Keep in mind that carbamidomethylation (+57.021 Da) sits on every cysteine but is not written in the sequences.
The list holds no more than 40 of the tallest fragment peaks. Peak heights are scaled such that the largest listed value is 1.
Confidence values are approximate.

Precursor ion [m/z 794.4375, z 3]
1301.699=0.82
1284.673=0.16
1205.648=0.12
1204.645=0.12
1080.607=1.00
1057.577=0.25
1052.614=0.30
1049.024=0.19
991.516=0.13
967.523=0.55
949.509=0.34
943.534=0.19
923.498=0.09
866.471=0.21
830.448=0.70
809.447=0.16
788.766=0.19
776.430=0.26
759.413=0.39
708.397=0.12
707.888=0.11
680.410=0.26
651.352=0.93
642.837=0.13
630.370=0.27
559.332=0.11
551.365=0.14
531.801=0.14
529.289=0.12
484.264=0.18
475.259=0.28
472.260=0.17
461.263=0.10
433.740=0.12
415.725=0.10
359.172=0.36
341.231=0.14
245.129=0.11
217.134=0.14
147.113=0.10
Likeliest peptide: RIAPLEEGTLPFNLAEAQRQK (0.99)
Calculated mass: 2380.2863 Da
Precursor error: +1.8 ppm
Matched intensity: 92%
Bond coverage: 15 of 20
Protein match: Electrogenic aspartate/glutamate antiporter SLC25A13, mitochondrial (SLC25A13, Q9UJS0)
Position in protein: 292-312
Fragment matches:
147.113  y1+
217.134  internal PF-CO
245.129  internal PF
341.231  b3+
359.172  internal PFN
415.725  y7++
433.740  b8++
475.259  b9-H2O++
484.264  b9++
529.289  y9++
531.801  b10-H2O++
551.365  b5+
559.332  y4+
630.370  y5+
642.837  y11-NH3++
651.352  y11++
680.410  b6+
707.888  y12++
759.413  y6+
776.430  b14++
788.766  precursor-NH3+++
809.447  b7+
830.448  y7+
866.471  b8+
943.534  y8+
949.509  b9-H2O+
967.523  b9+
1052.614  a10+
1057.577  y9+
1080.607  b10+
1204.645  y10+
1205.648  y10+ 13C
1284.673  y11-NH3+
1301.699  y11+

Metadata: Species of origin: Homo sapiens. Sample details: method: Q Exactive, LC-MS/MS. How were the ions fragmented? By HCD.